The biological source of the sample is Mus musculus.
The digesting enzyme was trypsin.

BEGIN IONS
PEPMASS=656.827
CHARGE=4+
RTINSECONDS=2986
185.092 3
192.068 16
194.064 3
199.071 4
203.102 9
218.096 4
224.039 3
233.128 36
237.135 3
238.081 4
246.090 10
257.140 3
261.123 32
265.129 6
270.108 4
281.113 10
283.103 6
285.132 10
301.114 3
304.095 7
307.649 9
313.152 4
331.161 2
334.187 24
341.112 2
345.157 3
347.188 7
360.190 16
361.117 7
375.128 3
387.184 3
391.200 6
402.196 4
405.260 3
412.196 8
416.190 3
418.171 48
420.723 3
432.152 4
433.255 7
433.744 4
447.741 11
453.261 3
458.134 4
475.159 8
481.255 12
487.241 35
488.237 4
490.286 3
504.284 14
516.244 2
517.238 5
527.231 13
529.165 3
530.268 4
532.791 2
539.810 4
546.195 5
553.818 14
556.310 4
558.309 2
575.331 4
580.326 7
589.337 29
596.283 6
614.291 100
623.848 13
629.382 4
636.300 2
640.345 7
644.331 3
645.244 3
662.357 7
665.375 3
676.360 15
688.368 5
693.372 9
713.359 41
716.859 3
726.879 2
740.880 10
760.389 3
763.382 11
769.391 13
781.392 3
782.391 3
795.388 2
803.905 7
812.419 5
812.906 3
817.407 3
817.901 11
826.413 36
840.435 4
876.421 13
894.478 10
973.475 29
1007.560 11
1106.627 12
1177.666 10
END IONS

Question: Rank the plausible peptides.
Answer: {"TTQANKHIIVAC(pam)EGNPYVPVHFD": "99%"}

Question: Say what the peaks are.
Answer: 281.11 [y2 +FD] | 418.17 [y3 +H] | 517.24 [y4 +V] | 614.29 [y5 +P] | 307.65 [y5^2+] | 713.36 [y6 +V] | 876.42 [y7 +Y] | 973.48 [y8 +P] | 487.24 [y8^2+] | 203.10 [b2 +TT] | 331.16 [b3 +Q] | 402.20 [b4 +A] | 516.24 [b5 +N] | 644.33 [b6 +K] | 781.39 [b7 +H] | 391.20 [b7^2+] | 894.48 [b8 +I] | 447.74 [b8^2+] | 1007.56 [b9 +I] | 504.28 [b9^2+] | 1106.63 [b10 +V] | 553.82 [b10^2+] | 1177.67 [b11 +A] | 589.34 [b11^2+] | 676.36 [b12^2+ +C(pam)] | 740.88 [b13^2+ +E] | 769.39 [b14^2+ +G] | 826.41 [b15^2+ +N] | 596.28 [y5-18] | 185.09 [b2-18] | 313.15 [b3-18] | 763.38 [b7-18] | 580.33 [b11-18^2+] | 760.39 [b14-18^2+] | 817.41 [b15-18^2+] | 817.90 [b15-17^2+] | 218.10 [internal AC(pam)-28] | 233.13 [internal PY-28] | 237.14 [internal VH] | 246.09 [internal AC(pam)] | 257.14 [internal HF-28] | 261.12 [internal PY] | 283.10 [internal EGN-18] | 285.13 [internal HF] | 301.11 [internal EGN] | 304.10 [internal C(pam)E] | 334.19 [internal PVH] | 345.16 [internal VAC(pam)] | 360.19 [internal PYV] | 361.12 [internal C(pam)EG] | 432.15 [internal AC(pam)EG] | 433.26 [internal VPVH] | 475.16 [internal C(pam)EGN] | 481.26 [internal PVHF] | 556.31 [internal PYVPV] | 693.37 [internal PYVPVH] | 782.39 [b7 iso1]

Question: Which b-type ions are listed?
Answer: b2, b3, b4, b5, b6, b7, b8, b9, b10, b11, b12, b13, b14 and b15.

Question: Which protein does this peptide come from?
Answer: Ribonuclease pancreatic (RNASE1, P61823, Bos taurus), residues 125 to 147.